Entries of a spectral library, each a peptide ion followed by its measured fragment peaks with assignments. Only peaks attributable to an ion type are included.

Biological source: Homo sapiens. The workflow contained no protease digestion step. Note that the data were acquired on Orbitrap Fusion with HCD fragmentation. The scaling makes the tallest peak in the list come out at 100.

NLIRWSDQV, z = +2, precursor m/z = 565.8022
  pico 84.044 intens. 36 "Imm-Q-NH3"
  pico 86.096 intens. 100 "Imm-L/I"
  pico 87.055 intens. 10 "a1"
  pico 101.071 intens. 27 "Imm-Q"
  pico 118.086 intens. 18 "y1"
  pico 159.092 intens. 71 "Imm-W"
  pico 200.141 intens. 44 "a2"
  pico 228.135 intens. 49 "b2"
  pico 229.118 intens. 35 "y2-NH3"
  pico 246.145 intens. 38 "y2"
  pico 497.320 intens. 9 "b4"
  pico 507.269 intens. 30 "b8^2"
  pico 770.434 intens. 14 "b6"
  pico 773.361 intens. 44 "y6-NH3"
  pico 790.385 intens. 20 "y6"
  pico 886.451 intens. 40 "y7-NH3"
  pico 903.471 intens. 39 "y7"
  pico 1013.528 intens. 17 "b8"
Chance of being right: 99%

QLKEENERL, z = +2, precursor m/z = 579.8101
  pico 84.044 intens. 4 "Imm-E-H2O"
  pico 84.081 intens. 13 "Imm-K-NH3"
  pico 86.096 intens. 5 "Imm-L/I"
  pico 101.071 intens. 2 "a1"
  pico 214.155 intens. 11 "a2"
  pico 224.139 intens. 10 "b2-H2O"
  pico 225.123 intens. 1 "b2-NH3"
  pico 242.150 intens. 2 "b2"
  pico 242.187 intens. 1 "int LK"
  pico 244.093 intens. 2 "int EN"
  pico 271.177 intens. 3 "y2-NH3"
  pico 288.203 intens. 6 "y2"
  pico 352.234 intens. 2 "b3-H2O"
  pico 417.245 intens. 3 "y3"
  pico 450.725 intens. 3 "y7-NH3^2"
  pico 459.238 intens. 12 "y7^2"
  pico 482.261 intens. 5 "b4-NH3"
  pico 505.257 intens. 2 "b8-H2O^2"
  pico 505.749 intens. 4 "b8-NH3^2"
  pico 514.262 intens. 13 "b8^2"
  pico 515.780 intens. 2 "y8^2"
  pico 529.236 intens. 2 "int ENER"
  pico 531.289 intens. 11 "y4"
  pico 570.804 intens. 84 "prec-H2O^2"
  pico 571.300 intens. 100 "prec-NH3^2"
  pico 642.321 intens. 2 "y5-H2O"
  pico 660.331 intens. 19 "y5"
  pico 771.361 intens. 5 "y6-H2O"
  pico 772.353 intens. 2 "y6-NH3"
  pico 789.372 intens. 39 "y6"
  pico 900.440 intens. 2 "y7-NH3"
  pico 917.467 intens. 37 "y7"
  pico 1030.549 intens. 4 "y8"
Chance of being right: 99%

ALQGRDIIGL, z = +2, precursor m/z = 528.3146
  pico 84.044 intens. 9 "Imm-Q-NH3"
  pico 86.096 intens. 100 "Imm-L/I"
  pico 101.071 intens. 13 "Imm-Q"
  pico 132.102 intens. 23 "y1"
  pico 157.134 intens. 31 "a2"
  pico 171.113 intens. 6 "y2-H2O"
  pico 185.129 intens. 13 "b2"
  pico 189.124 intens. 46 "y2"
  pico 302.208 intens. 8 "y3"
  pico 313.188 intens. 4 "b3"
  pico 377.715 intens. 4 "b7^2"
  pico 434.257 intens. 10 "b8^2"
  pico 436.254 intens. 12 "y8^2"
  pico 457.216 intens. 6 "int QGRD"
  pico 462.767 intens. 8 "b9^2"
  pico 526.314 intens. 4 "b5"
  pico 641.337 intens. 32 "b6"
  pico 726.426 intens. 12 "a7"
  pico 743.441 intens. 27 "y7"
  pico 754.421 intens. 39 "b7"
  pico 839.509 intens. 12 "a8"
  pico 853.487 intens. 5 "y8-H2O"
  pico 854.472 intens. 10 "y8-NH3"
  pico 867.504 intens. 58 "b8"
  pico 871.499 intens. 29 "y8"
  pico 924.527 intens. 14 "b9"
Chance of being right: 99%

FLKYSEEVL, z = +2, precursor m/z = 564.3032
  pico 84.045 intens. 9 "Imm-E-H2O"
  pico 84.081 intens. 27 "Imm-K-NH3"
  pico 86.097 intens. 100 "Imm-L/I"
  pico 102.055 intens. 14 "Imm-E"
  pico 120.081 intens. 53 "Imm-F"
  pico 132.103 intens. 60 "y1"
  pico 136.076 intens. 29 "Imm-Y"
  pico 201.125 intens. 4 "int EV-CO"
  pico 217.083 intens. 6 "int SE"
  pico 229.120 intens. 8 "int EV"
  pico 231.172 intens. 19 "y2"
  pico 233.167 intens. 21 "a2"
  pico 261.162 intens. 13 "b2"
  pico 346.127 intens. 6 "int SEE"
  pico 389.258 intens. 5 "b3"
  pico 449.225 intens. 12 "b7^2"
  pico 498.760 intens. 36 "b8^2"
  pico 509.193 intens. 6 "int YSEE"
  pico 534.310 intens. 4 "b4-H2O"
  pico 552.323 intens. 6 "b4"
  pico 555.307 intens. 7 "prec-H2O^2"
  pico 768.400 intens. 9 "b6"
  pico 849.443 intens. 4 "y7-H2O"
  pico 867.453 intens. 20 "y7"
  pico 879.428 intens. 6 "b7-H2O"
  pico 897.443 intens. 82 "b7"
  pico 996.512 intens. 47 "b8"
Chance of being right: 99%

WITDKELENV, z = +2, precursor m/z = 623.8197
  pico 102.055 intens. 6 "Imm-E"
  pico 118.086 intens. 7 "y1"
  pico 159.092 intens. 52 "Imm-W"
  pico 197.129 intens. 4 "int IT-H2O"
  pico 215.103 intens. 11 "y2-NH3"
  pico 215.139 intens. 5 "int IT"
  pico 232.129 intens. 26 "y2"
  pico 243.134 intens. 4 "int EL"
  pico 244.129 intens. 6 "int DK"
  pico 272.176 intens. 99 "a2"
  pico 300.171 intens. 35 "b2"
  pico 327.166 intens. 5 "int TDK-H2O"
  pico 345.177 intens. 7 "int TDK"
  pico 401.219 intens. 6 "b3"
  pico 474.220 intens. 16 "int TDKE"
  pico 556.767 intens. 6 "b9-NH3^2"
  pico 565.281 intens. 22 "b9^2"
  pico 614.814 intens. 21 "prec-H2O^2"
  pico 615.308 intens. 46 "prec-NH3^2"
  pico 644.337 intens. 4 "b5"
  pico 731.391 intens. 4 "y6"
  pico 755.376 intens. 4 "b6-H2O"
  pico 756.358 intens. 5 "b6-NH3"
  pico 773.382 intens. 7 "b6"
  pico 846.420 intens. 8 "y7"
  pico 869.439 intens. 6 "b7-NH3"
  pico 886.467 intens. 13 "b7"
  pico 929.459 intens. 5 "y8-H2O"
  pico 930.441 intens. 9 "y8-NH3"
  pico 947.467 intens. 100 "y8"
  pico 998.479 intens. 5 "b8-NH3"
  pico 1015.508 intens. 31 "b8"
  pico 1060.551 intens. 9 "y9"
  pico 1129.551 intens. 6 "b9"
Chance of being right: 99%

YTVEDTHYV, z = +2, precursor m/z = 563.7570
  pico 84.045 intens. 10 "Imm-E-H2O"
  pico 110.072 intens. 40 "Imm-H"
  pico 136.077 intens. 100 "Imm-Y"
  pico 173.130 intens. 19 "int TV-CO"
  pico 201.125 intens. 8 "int TV"
  pico 211.120 intens. 3 "int TH-CO"
  pico 229.120 intens. 5 "int VE"
  pico 237.125 intens. 42 "a2"
  pico 239.116 intens. 9 "int TH"
  pico 247.110 intens. 20 "b2-H2O"
  pico 265.121 intens. 32 "b2"
  pico 273.137 intens. 5 "int HY-CO"
  pico 281.152 intens. 6 "y2"
  pico 301.132 intens. 8 "int HY"
  pico 346.179 intens. 10 "b3-H2O"
  pico 354.144 intens. 5 "int DTH"
  pico 418.213 intens. 9 "y3"
  pico 431.704 intens. 4 "y7^2"
  pico 483.188 intens. 5 "int EDTH"
  pico 493.234 intens. 4 "b4"
  pico 505.221 intens. 5 "b8^2"
  pico 517.209 intens. 3 "int DTHY"
  pico 519.261 intens. 11 "y4"
  pico 554.756 intens. 20 "prec-H2O^2"
  pico 634.289 intens. 15 "y5"
  pico 745.322 intens. 14 "y6-H2O"
  pico 763.332 intens. 36 "y6"
  pico 846.370 intens. 6 "b7"
  pico 862.402 intens. 62 "y7"
  pico 963.449 intens. 17 "y8"
Chance of being right: 99%